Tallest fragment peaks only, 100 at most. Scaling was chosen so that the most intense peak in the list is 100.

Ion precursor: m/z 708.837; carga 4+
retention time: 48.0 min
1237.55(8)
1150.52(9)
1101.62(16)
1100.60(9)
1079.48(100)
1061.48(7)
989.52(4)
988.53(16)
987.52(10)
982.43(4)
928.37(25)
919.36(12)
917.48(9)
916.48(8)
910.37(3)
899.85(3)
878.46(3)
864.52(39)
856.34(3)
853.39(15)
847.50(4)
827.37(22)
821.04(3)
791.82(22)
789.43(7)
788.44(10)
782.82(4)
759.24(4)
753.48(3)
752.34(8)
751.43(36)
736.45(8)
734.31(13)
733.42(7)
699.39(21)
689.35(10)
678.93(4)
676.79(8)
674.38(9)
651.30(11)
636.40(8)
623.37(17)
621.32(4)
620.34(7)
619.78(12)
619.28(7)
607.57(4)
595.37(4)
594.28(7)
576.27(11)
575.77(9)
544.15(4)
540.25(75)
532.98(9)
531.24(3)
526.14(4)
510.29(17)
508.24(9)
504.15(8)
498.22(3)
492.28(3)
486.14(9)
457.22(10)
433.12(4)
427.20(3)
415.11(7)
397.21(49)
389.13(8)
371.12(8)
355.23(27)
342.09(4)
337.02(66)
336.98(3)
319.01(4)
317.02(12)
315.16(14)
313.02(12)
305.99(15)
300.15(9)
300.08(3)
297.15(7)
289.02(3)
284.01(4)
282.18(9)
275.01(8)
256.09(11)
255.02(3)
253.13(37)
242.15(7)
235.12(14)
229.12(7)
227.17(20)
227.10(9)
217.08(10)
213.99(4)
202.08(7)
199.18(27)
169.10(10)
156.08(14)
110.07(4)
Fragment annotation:
mz,ion
156.08,y1
253.13,y2
457.22,y4
594.28,y5
651.30,y6
752.34,y7
853.39,y8
427.20,y8^2
982.43,y9
1079.48,y10
540.25,y10^2
1150.52,y11
575.77,y11^2
1237.55,y12
619.28,y12^2
676.79,y13^2
734.31,y14^2
791.82,y15^2
856.34,y16^2
899.85,y17^2
928.37,y18^2
227.17,b2
355.23,b3
636.40,b6
751.43,b7
864.52,b8
235.12,y2-18
1061.48,y10-18
531.24,y10-18^2
782.82,y15-18^2
919.36,y18-18^2
733.42,b7-18
847.50,b8-17
199.18,a2
169.10,PA internal
217.08,SE internal
227.10,PE internal
229.12,LD internal
242.15,LQ internal
282.18,PAL internal
297.15,QPA internal
300.15,ALD internal
389.13,GSED internal
397.21,PALD internal
433.12,DDDS internal
510.29,PALDL internal
623.37,PALDLL internal
110.07,immonium H
576.27,y11^2 M+1
Rank 1: ILQPALDLLGSEDDDSAPETTGHGFPH, probability 0.99
Modified residues: none | Calculated mass: 2831.3250 Da | Explained intensity: 63% | Cleavages seen: 22 of 26 | Neutral mass: 2831.319 Da | Order not shown by the fragments: P4-L6, G24-F25

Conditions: The analysed material came from Homo sapiens. Note that fragmentation was by HCD.